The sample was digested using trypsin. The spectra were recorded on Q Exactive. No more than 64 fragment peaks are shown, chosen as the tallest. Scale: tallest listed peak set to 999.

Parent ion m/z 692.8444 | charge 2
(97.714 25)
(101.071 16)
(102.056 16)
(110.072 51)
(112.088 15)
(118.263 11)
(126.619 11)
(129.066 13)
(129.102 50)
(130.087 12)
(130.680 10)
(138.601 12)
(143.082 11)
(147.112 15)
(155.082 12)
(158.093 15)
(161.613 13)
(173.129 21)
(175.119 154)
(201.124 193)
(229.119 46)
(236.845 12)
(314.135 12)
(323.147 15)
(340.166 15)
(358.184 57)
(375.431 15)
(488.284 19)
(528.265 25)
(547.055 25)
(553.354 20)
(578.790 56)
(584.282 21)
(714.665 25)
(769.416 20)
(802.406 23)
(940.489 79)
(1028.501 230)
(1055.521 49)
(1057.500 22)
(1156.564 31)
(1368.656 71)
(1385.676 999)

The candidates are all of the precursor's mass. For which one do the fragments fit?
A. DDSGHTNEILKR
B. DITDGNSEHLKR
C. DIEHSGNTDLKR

The peptide is DITDGNSEHLKR (B). b and y ions with a match: 1 for A, 9 for B and 4 for C.

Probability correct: 0.99
Fragment annotation: a2 = 201.124, y1 = 175.119, y8 = 940.489, y10²⁺ = 578.790, imm(H) = 110.072, y9 = 1055.521, b2 = 229.119, y10 = 1156.564, y9²⁺ = 528.265, y6 = 769.416, y4 = 553.354, imm(E) = 102.056, imm(R-NH3) = 112.088, y1-NH3 = 158.093